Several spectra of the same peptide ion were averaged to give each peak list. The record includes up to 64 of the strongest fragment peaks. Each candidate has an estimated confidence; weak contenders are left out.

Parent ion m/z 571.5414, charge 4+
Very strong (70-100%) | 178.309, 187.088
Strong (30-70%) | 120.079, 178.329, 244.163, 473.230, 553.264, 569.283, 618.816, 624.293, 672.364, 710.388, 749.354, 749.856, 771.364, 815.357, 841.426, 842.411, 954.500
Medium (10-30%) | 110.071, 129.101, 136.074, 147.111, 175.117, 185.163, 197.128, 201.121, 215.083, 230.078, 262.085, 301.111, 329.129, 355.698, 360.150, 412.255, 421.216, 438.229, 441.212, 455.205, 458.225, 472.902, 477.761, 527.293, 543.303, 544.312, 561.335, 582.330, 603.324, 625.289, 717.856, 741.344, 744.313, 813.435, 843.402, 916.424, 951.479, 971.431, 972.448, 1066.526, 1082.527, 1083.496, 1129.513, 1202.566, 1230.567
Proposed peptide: LRPSGAAGMLVTSAEAFADYQK
Confidence: 99%
Molecular formula: C100H159N27O32S | Explained intensity: 45% | Bond coverage: 13 of 21 | Species: Escherichia coli | Order not shown by the fragments: L1-A6, A7-G8, S13-A14, Y20-Q21
Peaks accounted for:
- 147.111: y1
- 438.229: y3
- 553.264: y4
- 624.293: y5
- 771.364: y6
- 842.411: y7
- 971.431: y8
- 1129.513: y10
- 1230.567: y11
- 582.330: b6
- 710.388: b8
- 355.698: b8++
- 841.426: b9
- 421.216: b9++
- 954.500: b10
- 477.761: b10++
- 527.293: b11++
- 129.101: y1-H2O
- 175.117: b3-H2O++
- 813.435: a9
- 441.212: internal PSGAAG
- 120.079: Imm-F
- 136.074: Imm-Y
- 625.289: y5 M+1
- 843.402: y7 M+1
- 972.448: y8 M+1

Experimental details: Source species: Escherichia coli. The method of fragmentation was HCD.